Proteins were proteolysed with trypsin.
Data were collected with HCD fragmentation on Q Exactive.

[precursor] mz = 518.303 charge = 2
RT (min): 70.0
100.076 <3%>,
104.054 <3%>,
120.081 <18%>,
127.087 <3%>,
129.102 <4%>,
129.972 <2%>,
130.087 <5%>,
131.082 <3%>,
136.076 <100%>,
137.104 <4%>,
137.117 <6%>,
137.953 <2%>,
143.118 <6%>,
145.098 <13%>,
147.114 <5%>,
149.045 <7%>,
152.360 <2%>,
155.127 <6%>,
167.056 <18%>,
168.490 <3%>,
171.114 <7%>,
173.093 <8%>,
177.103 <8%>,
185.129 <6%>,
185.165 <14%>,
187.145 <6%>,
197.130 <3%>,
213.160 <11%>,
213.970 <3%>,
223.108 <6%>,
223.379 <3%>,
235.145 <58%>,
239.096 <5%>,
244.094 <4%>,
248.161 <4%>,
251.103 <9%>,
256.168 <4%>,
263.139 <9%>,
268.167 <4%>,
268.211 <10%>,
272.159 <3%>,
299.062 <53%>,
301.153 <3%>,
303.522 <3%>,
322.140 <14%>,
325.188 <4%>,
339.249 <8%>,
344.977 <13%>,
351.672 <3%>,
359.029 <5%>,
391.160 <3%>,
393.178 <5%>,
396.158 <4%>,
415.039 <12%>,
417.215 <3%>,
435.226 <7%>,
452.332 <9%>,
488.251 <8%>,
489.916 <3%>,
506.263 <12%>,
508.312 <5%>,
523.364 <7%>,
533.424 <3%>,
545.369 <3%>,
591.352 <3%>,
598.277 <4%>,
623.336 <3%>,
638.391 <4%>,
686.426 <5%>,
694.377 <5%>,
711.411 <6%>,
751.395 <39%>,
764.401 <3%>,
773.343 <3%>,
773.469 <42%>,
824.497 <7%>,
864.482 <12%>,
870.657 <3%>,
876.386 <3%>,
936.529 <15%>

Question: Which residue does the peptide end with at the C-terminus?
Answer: Lysine (K).

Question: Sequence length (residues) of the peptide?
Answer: The peptide has 9 residues.

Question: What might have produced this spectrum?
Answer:
* VYSYALALK[Label:13C(6)15N(2)]: secure, 99%

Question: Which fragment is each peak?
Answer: 155.127 = y1, 268.211 = y2, 339.249 = y3, 452.332 = y4, 523.364 = y5, 773.469 = y7, 936.529 = y8, 263.139 = b2, 137.117 = y1-H2O, 235.145 = a2, 256.168 = ALA internal, 322.140 = SYA internal, 435.226 = SYAL internal, 136.076 = immonium Y

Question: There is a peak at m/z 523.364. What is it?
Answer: m/z 523.364 is identified as y5, representing the last 5 residues (ALALK), charge 1+.